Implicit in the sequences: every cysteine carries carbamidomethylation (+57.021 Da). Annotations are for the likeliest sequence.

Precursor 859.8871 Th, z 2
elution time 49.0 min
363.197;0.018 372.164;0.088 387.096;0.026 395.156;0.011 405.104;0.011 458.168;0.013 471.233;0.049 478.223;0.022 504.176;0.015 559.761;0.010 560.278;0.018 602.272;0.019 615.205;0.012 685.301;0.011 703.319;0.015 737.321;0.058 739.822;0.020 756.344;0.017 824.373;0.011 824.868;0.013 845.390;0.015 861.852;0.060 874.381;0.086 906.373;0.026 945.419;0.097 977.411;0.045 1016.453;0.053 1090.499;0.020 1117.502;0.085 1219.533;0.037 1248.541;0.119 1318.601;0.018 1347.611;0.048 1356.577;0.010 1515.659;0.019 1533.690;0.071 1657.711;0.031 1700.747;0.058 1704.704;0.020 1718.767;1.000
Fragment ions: 363.197 y3 | 372.164 b3 | 471.233 b4 | 478.223 y4 | 602.272 b5 | 703.319 b6 | 737.321 y6 | 756.344 b7-H2O | 824.373 y14++ | 824.868 y14++ M+1 | 845.390 b8 | 874.381 y7 | 945.419 y8 | 1016.453 y9 | 1117.502 y10 | 1248.541 y11 | 1347.611 y12 | 1356.577 b12 | 1533.690 y13 | 1718.767 parent
Suggested sequence: ANWVMTAAHCVDTSR (confident)
Monoisotopic mass: 1717.7665 Da; Intensity explained: 80%; Stretches of unproven order: C10-V11, T13-R15

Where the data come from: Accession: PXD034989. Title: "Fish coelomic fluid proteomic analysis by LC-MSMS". Protease: trypsin. Instrument for these spectra: timsTOF Pro.